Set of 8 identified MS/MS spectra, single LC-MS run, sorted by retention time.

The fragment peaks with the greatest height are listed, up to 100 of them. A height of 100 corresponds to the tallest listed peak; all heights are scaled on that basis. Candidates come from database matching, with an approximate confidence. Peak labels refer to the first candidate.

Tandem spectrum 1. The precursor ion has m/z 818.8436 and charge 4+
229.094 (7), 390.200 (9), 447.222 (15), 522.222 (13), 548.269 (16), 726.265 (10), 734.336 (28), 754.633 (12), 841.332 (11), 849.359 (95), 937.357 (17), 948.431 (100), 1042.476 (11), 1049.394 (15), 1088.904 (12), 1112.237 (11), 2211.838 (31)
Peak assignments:
229.094	int(NN)
390.200	y3
447.222	y4
522.222	b4
548.269	y5
734.336	y7
849.359	y8
937.357	b8
948.431	y9
Interpretation: KYDDENGDEENKDDNNSNNIVN[+0.9840]GETGNEK picked at isotope +1
Posterior probability: 90%
PTMs: deamidation on N22; Matched intensity: 73%; Backbone bonds with an ion: 8 of 28

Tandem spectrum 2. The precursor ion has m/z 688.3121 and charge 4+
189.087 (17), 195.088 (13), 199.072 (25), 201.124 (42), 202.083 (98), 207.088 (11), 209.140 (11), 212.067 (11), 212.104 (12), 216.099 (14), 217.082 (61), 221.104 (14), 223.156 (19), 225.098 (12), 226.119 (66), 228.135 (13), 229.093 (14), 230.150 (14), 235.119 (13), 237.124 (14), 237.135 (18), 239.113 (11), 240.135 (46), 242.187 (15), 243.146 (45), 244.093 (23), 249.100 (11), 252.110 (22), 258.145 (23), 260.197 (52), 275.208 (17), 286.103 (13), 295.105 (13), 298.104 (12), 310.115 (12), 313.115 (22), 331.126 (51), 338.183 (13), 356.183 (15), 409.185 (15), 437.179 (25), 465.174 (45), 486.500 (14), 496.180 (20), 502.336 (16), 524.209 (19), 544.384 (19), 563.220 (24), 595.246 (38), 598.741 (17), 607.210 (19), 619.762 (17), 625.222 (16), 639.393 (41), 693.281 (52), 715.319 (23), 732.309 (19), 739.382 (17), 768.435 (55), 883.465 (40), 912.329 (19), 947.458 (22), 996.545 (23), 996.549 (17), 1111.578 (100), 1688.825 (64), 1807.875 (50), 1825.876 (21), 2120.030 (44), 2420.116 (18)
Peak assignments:
202.083	b2
242.187	y2-H2O
260.197	y2
310.115	int(N[+0.9840]GH)
313.115	b3-H2O
331.126	b3
409.185	int(N[+0.9840]GHV)
465.174	int(HPDD)
496.180	int(DEHN)
502.336	y4
639.393	y5
693.281	int(PDDHID)
768.435	y6
883.465	y7
996.545	y8
1111.578	y9
1688.825	y14
1807.875	y15-H2O
1825.876	y15
2420.116	y21
Interpretation: NSEADN[+0.9840]GHVHPDDHIDIDEHNKLK
Posterior probability: 90%
PTMs: deamidation on N6; Matched intensity: 44%; Backbone bonds with an ion: 11 of 23

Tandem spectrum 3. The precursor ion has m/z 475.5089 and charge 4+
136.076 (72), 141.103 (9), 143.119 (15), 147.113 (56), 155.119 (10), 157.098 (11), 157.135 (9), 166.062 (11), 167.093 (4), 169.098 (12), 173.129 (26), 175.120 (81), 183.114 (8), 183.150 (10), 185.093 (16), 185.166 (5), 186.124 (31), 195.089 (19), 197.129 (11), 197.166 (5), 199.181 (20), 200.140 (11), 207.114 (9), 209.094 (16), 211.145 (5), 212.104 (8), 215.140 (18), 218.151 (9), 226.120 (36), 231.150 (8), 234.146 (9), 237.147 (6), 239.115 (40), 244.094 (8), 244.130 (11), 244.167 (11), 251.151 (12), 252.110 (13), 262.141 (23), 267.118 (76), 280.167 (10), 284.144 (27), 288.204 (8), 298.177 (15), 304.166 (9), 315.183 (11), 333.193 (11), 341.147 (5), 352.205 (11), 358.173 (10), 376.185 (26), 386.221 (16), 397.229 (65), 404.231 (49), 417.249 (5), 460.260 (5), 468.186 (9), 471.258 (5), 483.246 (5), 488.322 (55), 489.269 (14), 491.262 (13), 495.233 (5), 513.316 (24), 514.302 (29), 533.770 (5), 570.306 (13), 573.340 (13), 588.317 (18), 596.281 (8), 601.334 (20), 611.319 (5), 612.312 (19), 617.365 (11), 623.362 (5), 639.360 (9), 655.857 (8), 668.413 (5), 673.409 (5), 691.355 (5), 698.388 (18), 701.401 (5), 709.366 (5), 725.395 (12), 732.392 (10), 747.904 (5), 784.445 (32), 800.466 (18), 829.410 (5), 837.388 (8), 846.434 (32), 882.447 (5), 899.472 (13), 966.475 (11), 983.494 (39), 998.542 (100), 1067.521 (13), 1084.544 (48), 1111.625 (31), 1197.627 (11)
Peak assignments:
147.113	y1
244.130	y2-H2O
262.141	y2
280.167	int(PSL-H2O)
298.177	int(PSL)
333.193	int(GKF)
358.173	y3-H2O
376.185	y3
386.221	b4-H2O
404.231	b4
460.260	int(KFPS)
468.186	int(THND)
471.258	y4-H2O
483.246	y8-H2O^2
489.269	y4
495.233	int(HNDK)
533.770	y9-H2O^2
570.306	b6-H2O
588.317	b6
617.365	y5
655.857	y11^2
673.409	a7
701.401	b7
732.392	y6
747.904	y13^2
829.410	y7-NH3
846.434	y7
966.475	y8-NH3
983.494	y8
1067.521	y9-NH3
1084.544	y9
1197.627	y10
Interpretation: AGKFPSLITHNDKINDK picked at isotope +1
Posterior probability: 99%
PTMs: none; Matched intensity: 28%; Backbone bonds with an ion: 12 of 16

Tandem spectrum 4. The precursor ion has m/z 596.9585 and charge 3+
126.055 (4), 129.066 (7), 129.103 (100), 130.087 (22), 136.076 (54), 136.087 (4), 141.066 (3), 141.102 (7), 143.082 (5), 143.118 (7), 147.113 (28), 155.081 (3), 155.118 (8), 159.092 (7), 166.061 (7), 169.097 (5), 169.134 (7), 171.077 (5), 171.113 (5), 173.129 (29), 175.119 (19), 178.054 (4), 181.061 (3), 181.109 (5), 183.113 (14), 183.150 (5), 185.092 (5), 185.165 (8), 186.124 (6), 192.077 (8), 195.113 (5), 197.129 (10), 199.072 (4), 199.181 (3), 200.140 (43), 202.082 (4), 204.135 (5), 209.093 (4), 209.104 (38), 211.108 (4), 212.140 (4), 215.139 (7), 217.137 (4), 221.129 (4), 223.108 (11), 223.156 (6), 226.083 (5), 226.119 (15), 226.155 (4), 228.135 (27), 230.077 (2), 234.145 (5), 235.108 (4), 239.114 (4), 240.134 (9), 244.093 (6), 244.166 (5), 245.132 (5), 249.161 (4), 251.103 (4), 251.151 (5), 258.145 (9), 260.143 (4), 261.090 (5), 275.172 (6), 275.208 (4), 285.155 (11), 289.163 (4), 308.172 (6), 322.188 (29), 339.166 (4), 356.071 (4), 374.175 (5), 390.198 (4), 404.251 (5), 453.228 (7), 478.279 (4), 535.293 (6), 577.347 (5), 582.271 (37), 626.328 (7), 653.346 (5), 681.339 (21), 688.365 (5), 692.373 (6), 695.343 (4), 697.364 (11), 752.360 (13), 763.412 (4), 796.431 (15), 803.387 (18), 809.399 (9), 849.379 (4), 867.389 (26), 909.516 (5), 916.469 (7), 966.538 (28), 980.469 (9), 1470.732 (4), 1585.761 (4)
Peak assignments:
129.103	y1-H2O
130.087	y1-NH3
147.113	y1
181.109	a2
202.082	int(GGS)
209.104	b2
230.077	int(N[+0.9840]GG)
258.145	y2-H2O
322.188	b3
339.166	y6-H2O^2
374.175	int(IME)
404.251	y3
453.228	b4
582.271	b5
653.346	a6
681.339	b6
688.365	y7-CH4SO
695.343	y6
752.360	y7
803.387	y8-CH4SO
809.399	b7
849.379	y8-H2O
867.389	y8
916.469	y9-CH4SO
980.469	y9
Interpretation: AHIMEVQIN[+0.9840]GGSM[+15.9949]KEK
Posterior probability: 90%
PTMs: deamidation on N9 and oxidation on M13; Matched intensity: 41%; Backbone bonds with an ion: 11 of 15

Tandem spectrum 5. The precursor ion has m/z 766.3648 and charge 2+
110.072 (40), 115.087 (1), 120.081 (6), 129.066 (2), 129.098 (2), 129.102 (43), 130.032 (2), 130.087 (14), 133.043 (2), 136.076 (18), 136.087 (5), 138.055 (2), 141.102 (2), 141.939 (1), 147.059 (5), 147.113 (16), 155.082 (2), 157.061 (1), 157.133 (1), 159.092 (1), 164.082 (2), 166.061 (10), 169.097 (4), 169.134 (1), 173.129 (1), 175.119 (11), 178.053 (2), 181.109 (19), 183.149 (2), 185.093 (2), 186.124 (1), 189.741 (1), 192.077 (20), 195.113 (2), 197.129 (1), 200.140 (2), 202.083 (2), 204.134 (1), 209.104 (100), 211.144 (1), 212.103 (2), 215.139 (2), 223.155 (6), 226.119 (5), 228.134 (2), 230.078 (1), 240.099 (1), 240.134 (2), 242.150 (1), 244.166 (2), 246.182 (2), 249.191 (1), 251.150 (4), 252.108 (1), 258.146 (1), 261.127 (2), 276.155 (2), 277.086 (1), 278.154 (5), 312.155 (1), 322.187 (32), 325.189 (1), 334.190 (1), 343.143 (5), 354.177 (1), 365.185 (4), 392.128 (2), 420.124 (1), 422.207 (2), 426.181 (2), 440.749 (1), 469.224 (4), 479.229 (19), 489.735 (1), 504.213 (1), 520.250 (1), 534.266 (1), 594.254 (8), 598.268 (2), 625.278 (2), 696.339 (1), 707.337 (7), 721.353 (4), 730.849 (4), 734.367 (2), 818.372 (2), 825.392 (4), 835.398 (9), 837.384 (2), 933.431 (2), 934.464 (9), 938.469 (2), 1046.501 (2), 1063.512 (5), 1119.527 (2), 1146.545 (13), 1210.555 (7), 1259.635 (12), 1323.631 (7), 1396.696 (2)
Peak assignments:
110.072	immonium H
129.102	y1-H2O
130.087	y1-NH3
147.113	y1
181.109	a2
200.140	int(VQ-CO)
202.083	int(GGS)
209.104	b2
223.155	int(HI-CO)
228.134	int(VQ)
230.078	int(N[+0.9840]GG)
242.150	int(QI)
251.150	int(HI)
261.127	y2-NH3
277.086	int(M[+15.9949]E)
278.154	y2
322.187	b3
354.177	y7^2
365.185	y3
422.207	y4
469.224	b4
479.229	y5
504.213	int(M[+15.9949]EVQ)
534.266	b5-CH4SO
594.254	y6
598.268	b5
707.337	y7
730.849	y13^2
734.367	parent-CH4SO^2
818.372	y8-NH3
825.392	b7
835.398	y8
934.464	y9
938.469	b8
1063.512	y10
1146.545	y11-CH4SO
1210.555	y11
1259.635	y12-CH4SO
1323.631	y12
1396.696	y13-CH4SO
Interpretation: AHIM[+15.9949]EVQIN[+0.9840]GGSMK
Posterior probability: 99%
PTMs: oxidation on M4 and deamidation on N9; Matched intensity: 71%; Backbone bonds with an ion: 13 of 13

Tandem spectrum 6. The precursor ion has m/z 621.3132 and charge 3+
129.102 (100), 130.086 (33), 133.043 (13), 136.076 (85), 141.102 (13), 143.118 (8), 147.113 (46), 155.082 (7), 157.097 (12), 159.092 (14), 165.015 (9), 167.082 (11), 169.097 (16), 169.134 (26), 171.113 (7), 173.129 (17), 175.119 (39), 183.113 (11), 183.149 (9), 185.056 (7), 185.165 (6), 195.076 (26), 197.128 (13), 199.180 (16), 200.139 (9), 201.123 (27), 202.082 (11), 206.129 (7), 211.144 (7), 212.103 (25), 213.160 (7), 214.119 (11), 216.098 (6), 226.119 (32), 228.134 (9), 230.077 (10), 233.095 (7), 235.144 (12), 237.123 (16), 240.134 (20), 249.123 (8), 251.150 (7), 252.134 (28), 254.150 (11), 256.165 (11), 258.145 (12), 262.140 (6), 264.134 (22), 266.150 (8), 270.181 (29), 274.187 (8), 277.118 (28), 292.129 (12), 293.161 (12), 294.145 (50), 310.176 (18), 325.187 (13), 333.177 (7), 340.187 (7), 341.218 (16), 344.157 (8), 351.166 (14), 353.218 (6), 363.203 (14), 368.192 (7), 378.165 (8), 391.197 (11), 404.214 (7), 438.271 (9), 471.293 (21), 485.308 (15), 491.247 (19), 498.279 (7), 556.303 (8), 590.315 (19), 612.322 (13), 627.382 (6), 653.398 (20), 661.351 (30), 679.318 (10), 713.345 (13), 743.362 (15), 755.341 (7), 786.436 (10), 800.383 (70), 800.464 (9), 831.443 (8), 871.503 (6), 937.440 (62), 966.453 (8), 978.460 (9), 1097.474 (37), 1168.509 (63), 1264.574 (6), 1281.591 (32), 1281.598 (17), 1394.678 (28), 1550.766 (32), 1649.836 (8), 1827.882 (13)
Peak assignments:
133.043	immonium C(cam)
175.119	y1
195.076	b2-NH3
206.129	y3^2
212.103	b2
254.150	int(PVG)
256.165	int(VGV)
270.181	int(GVI)
274.187	y2
293.161	b3-H2O
294.145	b3-NH3
351.166	b4-NH3
353.218	int(PVGV)
368.192	b4
498.279	y4
612.322	y5
743.362	y6
800.383	y7
937.440	y8
1097.474	y9
1168.509	y10
1264.574	y11-NH3
1281.591	y11
1394.678	y12
1550.766	y14
1649.836	y15
Interpretation: NPVGVIIAC[+57.0215]HGMNSHVR picked at isotope +1
Posterior probability: 99%
PTMs: carbamidomethylation on C9; Matched intensity: 36%; Backbone bonds with an ion: 15 of 16

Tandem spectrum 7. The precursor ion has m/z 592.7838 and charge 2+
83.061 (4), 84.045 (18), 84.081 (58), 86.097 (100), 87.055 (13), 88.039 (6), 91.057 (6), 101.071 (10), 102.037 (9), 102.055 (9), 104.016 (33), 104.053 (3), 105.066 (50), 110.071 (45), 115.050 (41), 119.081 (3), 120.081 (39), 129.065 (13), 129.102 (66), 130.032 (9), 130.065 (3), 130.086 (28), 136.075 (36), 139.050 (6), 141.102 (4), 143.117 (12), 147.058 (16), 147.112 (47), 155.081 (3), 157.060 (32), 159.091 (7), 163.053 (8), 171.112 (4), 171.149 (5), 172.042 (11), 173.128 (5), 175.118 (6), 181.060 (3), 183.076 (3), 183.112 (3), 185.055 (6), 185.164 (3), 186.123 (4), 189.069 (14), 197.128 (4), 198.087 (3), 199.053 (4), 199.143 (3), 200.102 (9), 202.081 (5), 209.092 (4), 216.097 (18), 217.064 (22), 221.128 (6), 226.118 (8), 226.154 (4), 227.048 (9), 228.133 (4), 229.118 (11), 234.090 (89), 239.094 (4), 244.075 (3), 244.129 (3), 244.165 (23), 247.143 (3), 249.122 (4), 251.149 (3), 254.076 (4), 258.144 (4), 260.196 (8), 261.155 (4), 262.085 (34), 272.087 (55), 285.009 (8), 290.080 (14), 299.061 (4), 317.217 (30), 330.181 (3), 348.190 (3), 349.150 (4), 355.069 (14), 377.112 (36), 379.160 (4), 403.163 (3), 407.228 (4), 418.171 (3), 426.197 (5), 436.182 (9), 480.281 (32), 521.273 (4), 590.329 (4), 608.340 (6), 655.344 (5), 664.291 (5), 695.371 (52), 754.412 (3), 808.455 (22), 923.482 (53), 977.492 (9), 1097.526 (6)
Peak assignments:
84.045	immonium Q-NH3
84.081	immonium K-NH3
86.097	immonium L/I
88.039	immonium D
101.071	immonium Q
129.102	y1-H2O
130.086	y1-NH3
136.075	immonium Y
147.112	y1
234.090	a2
244.075	b2-H2O
260.196	y2
262.085	b2
317.217	y3
348.190	y6^2
349.150	int(QYG)
377.112	b3
379.160	int(SQY)
403.163	int(C[+71.0371]DI)
436.182	int(SQYG)
480.281	y4
608.340	y5
695.371	y6
808.455	y7
923.482	y8
1097.526	y9
Interpretation: SC[+71.0371]DISQYGIK
Posterior probability: 90%
PTMs: propionamide on C2; Matched intensity: 51%; Backbone bonds with an ion: 9 of 9

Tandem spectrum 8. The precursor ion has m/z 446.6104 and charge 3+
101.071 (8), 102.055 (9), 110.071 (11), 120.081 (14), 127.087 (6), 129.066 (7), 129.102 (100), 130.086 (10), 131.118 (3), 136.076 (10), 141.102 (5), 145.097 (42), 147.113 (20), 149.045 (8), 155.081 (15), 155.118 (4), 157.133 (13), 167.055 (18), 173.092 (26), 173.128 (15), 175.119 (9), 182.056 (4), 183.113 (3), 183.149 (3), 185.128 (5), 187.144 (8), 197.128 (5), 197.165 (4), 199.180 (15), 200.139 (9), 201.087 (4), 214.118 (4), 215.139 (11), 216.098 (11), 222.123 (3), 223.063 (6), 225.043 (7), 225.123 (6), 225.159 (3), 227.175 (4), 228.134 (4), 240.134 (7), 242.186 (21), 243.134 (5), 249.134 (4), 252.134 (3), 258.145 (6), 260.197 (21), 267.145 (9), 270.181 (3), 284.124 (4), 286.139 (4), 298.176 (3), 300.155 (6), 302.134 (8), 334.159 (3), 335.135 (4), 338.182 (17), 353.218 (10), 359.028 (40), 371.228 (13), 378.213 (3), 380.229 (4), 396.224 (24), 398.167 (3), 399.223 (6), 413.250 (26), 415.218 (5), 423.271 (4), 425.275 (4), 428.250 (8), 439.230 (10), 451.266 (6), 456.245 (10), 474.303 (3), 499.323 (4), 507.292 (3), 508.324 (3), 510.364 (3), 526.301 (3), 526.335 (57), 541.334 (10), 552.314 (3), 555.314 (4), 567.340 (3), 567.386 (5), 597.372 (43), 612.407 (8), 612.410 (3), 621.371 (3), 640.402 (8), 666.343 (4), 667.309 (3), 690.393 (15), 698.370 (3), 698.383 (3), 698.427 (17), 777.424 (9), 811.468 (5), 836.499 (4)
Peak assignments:
102.055	immonium E
110.071	immonium H
129.102	y1-H2O
130.086	y1-NH3
147.113	y1
225.159	b2-NH3
240.134	int(GVT-H2O)
242.186	b2
258.145	int(GVT)
260.197	y2
270.181	int(LGV)
300.155	int(ELG)
338.182	int(AIH[+15.9949])
353.218	b3-H2O
371.228	b3
380.229	int(IH[+15.9949]I)
396.224	y3-NH3
399.223	int(ELGV)
413.250	y3
428.250	int(KELG)
439.230	int(TAIH[+15.9949])
451.266	int(AIH[+15.9949]I)
508.324	y4-H2O
526.335	y4
541.334	b5
597.372	y5
612.407	a6
640.402	b6
836.499	y8-H2O
Interpretation: LKELGVTAIH[+15.9949]IK
Posterior probability: 90%
PTMs: oxidation on H10; Matched intensity: 47%; Backbone bonds with an ion: 9 of 11

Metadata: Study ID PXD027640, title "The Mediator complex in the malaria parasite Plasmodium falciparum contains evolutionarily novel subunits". Species: Plasmodium falciparum 3D7. Conditions of this sample: strain: 3D7; genotype: PfMed31 HA-tagged; treatment: bait: PfMed31-HA. The proteins were cleaved with trypsin. What were the spectra measured on? Q Exactive.